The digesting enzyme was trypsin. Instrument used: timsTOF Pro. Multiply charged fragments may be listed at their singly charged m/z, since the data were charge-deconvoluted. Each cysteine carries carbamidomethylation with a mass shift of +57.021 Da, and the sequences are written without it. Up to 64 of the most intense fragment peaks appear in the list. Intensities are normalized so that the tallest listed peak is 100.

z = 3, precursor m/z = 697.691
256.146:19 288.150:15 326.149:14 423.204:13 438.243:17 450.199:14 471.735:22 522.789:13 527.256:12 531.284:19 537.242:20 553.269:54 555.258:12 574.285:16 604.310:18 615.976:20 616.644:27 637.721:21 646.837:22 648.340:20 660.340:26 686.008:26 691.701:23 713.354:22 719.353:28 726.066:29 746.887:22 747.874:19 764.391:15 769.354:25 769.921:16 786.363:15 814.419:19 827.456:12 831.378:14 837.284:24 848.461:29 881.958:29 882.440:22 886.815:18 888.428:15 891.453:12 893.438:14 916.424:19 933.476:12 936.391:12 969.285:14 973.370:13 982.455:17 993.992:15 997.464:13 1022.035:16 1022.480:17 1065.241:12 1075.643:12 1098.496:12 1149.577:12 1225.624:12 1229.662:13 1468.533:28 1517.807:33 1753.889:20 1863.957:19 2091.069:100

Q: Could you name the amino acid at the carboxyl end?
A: Lysine, written K.

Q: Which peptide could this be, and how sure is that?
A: NLTHSLSLPWRPN[Deamidated]TYYK - 98%

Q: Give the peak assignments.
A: 471.74 -> y7++, 553.27 -> b5, 574.29 -> y4, 604.31 -> y9-H2O++, 648.34 -> b6-H2O, 691.70 -> precursor-H2O+++, 713.35 -> y11++, 769.35 -> y6-NH3, 786.36 -> y6, 848.46 -> b8-H2O, 881.96 -> y14++, 882.44 -> b15-H2O++, 891.45 -> b15++, 1225.62 -> y9, 1517.81 -> b13, 1863.96 -> y15, 2091.07 -> precursor

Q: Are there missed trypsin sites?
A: None were missed.

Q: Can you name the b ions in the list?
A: b5, b13 and b15.

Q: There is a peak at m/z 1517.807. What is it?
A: The annotation at m/z 1517.807 is b13, which stands for the first 13 residues (NLTHSLSLPWRPN), charge 1+.